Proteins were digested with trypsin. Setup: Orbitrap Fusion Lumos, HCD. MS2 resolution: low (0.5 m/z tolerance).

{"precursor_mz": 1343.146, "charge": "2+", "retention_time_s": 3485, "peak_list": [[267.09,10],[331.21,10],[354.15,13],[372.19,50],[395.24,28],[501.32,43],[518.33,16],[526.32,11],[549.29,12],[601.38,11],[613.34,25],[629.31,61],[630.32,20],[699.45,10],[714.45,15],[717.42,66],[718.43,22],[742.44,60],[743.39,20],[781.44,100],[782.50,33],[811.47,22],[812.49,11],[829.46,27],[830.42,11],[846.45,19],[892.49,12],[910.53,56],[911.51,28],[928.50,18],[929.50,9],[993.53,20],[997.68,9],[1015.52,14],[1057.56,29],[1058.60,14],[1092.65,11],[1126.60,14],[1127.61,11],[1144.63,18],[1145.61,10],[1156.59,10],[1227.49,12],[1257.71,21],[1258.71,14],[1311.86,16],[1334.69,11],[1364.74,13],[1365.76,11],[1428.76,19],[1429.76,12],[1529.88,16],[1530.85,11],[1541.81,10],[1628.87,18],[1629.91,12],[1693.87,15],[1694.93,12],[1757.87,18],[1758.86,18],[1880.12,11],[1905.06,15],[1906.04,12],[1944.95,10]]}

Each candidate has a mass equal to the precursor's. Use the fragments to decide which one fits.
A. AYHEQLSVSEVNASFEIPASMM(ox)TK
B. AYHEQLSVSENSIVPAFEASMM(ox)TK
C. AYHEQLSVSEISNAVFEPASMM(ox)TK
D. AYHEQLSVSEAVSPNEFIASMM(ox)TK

Candidate C, AYHEQLSVSEISNAVFEPASMM(ox)TK. b and y ion matches: 20 for A, 18 for B, 25 for C and 15 for D.

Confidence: 90%
Other contenders: AYHEQLSVSEISNAVFEPASM(ox)MTK, 5%
Assignments (best match): b(3)-H2O+ at 354.15, b(3)+ at 372.19, y(3)+ at 395.24, b(4)+ at 501.32, y(4)+ at 526.32, a(5)+ at 601.38, y(5)+ at 613.34, b(5)+ at 629.31, b(5)+ 13C at 630.32, a(6)+ at 714.45, b(6)+ at 742.44, b(6)+ 13C at 743.39, y(7)+ at 781.44, y(7)+ 13C at 782.50, b(7)-H2O+ at 811.47, b(7)+ at 829.46, b(7)+ 13C at 830.42, y(8)-H2O+ at 892.49, y(8)+ or b(8)-H2O+ at 910.53, b(8)+ at 928.50, b(8)+ 13C at 929.50, b(9)-H2O+ at 997.68, b(9)+ at 1015.52, y(9)+ at 1057.56, y(9)+ 13C at 1058.60, b(10)-H2O+ at 1126.60, b(10)+ at 1144.63, b(10)+ 13C at 1145.61, y(10)+ at 1156.59, b(11)+ at 1257.71, b(11)+ 13C at 1258.71, y(13)+ at 1428.76, y(13)+ 13C at 1429.76, b(14)+ at 1529.88, b(14)+ 13C at 1530.85, y(14)+ at 1541.81, b(15)+ at 1628.87, b(15)+ 13C at 1629.91, y(16)+ at 1757.87, b(17)+ at 1905.06, b(17)+ 13C at 1906.04